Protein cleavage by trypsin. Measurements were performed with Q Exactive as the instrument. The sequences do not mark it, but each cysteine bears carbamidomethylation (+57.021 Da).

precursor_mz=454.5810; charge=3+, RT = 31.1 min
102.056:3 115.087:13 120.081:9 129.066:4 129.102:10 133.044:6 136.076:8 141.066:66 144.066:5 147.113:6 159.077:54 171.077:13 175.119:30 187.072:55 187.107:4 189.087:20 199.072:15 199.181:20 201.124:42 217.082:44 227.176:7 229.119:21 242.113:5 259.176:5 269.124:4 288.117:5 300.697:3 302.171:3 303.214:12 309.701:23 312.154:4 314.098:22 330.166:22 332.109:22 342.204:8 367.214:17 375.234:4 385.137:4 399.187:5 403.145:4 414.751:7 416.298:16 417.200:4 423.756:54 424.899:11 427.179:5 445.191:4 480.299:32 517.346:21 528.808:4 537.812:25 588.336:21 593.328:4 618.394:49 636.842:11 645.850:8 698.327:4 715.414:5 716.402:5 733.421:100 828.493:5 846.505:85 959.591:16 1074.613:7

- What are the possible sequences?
  ADTDILDTTIKR
Est. probability: 99%

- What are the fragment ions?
  159.077 [a2]; 175.119 [y1]; 187.072 [b2]; 189.087 [internal-DT-CO]; 199.072 [internal-DT-H2O]; 199.181 [internal-IL-CO]; 201.124 [internal-DI-CO]; 217.082 [internal-DT]; 227.176 [internal-IL]; 229.119 [internal-DI]; 259.176 [y4++]; 288.117 [b3]; 300.697 [y5-H2O++]; 303.214 [y2]; 309.701 [y5++]; 312.154 [internal-TDI-H2O]; 314.098 [internal-DTD-H2O]; 330.166 [internal-TDI]; 332.109 [internal-DTD]; 342.204 [internal-DIL]; 367.214 [y6++]; 385.137 [b4-H2O]; 403.145 [b4]; 414.751 [y7-H2O++]; 416.298 [y3]; 423.756 [y7++]; 445.191 [internal-DTDI]; 480.299 [y8++]; 517.346 [y4]; 528.808 [y9-H2O++]; 537.812 [y9++]; 588.336 [y10++]; 618.394 [y5]; 636.842 [y11-H2O++]; 645.850 [y11++]; 715.414 [y6-H2O]; 716.402 [y6-NH3]; 733.421 [y6]; 828.493 [y7-H2O]; 846.505 [y7]; 959.591 [y8]; 1074.613 [y9]

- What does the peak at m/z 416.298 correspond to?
  m/z 416.298 is labelled y3, which refers to the last 3 residues (IKR), charge 1+.

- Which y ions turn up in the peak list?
  y1, y2, y3, y4, y5, y6, y7, y8, y9, y10 and y11.